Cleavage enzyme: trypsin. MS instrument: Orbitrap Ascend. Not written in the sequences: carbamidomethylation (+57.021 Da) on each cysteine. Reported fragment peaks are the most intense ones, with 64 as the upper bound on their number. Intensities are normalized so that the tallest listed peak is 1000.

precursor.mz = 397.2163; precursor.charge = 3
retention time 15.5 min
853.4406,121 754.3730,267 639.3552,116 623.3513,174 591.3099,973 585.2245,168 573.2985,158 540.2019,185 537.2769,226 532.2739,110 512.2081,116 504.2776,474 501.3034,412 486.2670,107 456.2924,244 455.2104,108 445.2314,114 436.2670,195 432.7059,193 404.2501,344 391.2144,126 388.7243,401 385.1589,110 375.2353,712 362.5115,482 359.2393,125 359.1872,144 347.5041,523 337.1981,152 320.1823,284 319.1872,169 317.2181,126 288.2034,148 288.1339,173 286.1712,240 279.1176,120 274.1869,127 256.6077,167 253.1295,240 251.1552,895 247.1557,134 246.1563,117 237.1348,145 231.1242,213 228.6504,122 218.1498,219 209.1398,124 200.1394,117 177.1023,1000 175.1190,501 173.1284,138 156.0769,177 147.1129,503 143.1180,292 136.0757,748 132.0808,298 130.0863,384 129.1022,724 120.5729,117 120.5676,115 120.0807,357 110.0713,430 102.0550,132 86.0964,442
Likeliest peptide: AKHVYSESLR, 99%
Elemental formula: C52H84N16O16
Calculated monoisotopic mass: 1188.6251 Da
Precursor error: +1.6 ppm
Share of listed intensity explained: 34%
Bond coverage: 8 of 9
Neutral mass: 1188.627 Da
Stretches of unproven order: A1-K2
Peak assignments: immonium L/I (86.0964) | immonium E (102.0550) | immonium H (110.0713) | immonium Y (136.0757) | y1 (175.1190) | b2 (200.1394) | y2 (288.2034) | b3-H2O (319.1872) | b3 (337.1981) | y3 (375.2353) | p-H2O^3+ (391.2144) | b4 (436.2670) | y4-H2O (486.2670) | y4 (504.2776) | y5-H2O (573.2985) | y5 (591.3099) | y6 (754.3730) | y7 (853.4406)